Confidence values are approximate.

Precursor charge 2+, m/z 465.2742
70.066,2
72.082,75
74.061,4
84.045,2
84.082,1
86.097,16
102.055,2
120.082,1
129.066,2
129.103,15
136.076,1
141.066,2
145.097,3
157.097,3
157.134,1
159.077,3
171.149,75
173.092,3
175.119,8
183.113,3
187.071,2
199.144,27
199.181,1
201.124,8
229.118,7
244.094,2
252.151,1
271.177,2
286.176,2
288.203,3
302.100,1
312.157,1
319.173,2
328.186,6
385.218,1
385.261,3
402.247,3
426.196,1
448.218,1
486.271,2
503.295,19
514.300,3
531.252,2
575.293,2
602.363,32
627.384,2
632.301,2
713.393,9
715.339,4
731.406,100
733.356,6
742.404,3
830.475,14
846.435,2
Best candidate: VVEVTNLR, almost certain
Mods: none
Elemental formula: C40H72N12O13
Theoretical neutral mass: 928.5342 Da
Precursor mass error: -0.4 ppm
Bond coverage: 7 of 7
Order not shown by the fragments: none
Annotation: immonium V 72.082 | immonium T 74.061 | immonium E-H2O 84.045 | immonium L/I 86.097 | immonium E 102.055 | a2 171.149 | y1 175.119 | VT-H2O internal 183.113 | b2 199.144 | VT internal 201.124 | VE internal 229.118 | y4^2 252.151 | y2-NH3 271.177 | y2 288.203 | b3 328.186 | y3-NH3 385.218 | y3 402.247 | y4-NH3 486.271 | y4 503.295 | y5 602.363 | y6-H2O 713.393 | y6 731.406 | y7 830.475

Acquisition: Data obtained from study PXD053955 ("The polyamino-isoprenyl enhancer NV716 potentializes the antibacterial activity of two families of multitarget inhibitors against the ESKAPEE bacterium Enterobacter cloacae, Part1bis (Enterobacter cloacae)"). Taxonomy: Enterobacter cloacae. Experimental condition: strain: ATCC 23355; material: cell lysate; extract: streptavidin enrichment of click-labelled proteins. Proteins were proteolysed with trypsin. The instrument was Q Exactive Plus. These are deconvoluted peaks, so an ion of higher charge, the precursor included, can appear at its 1+ m/z.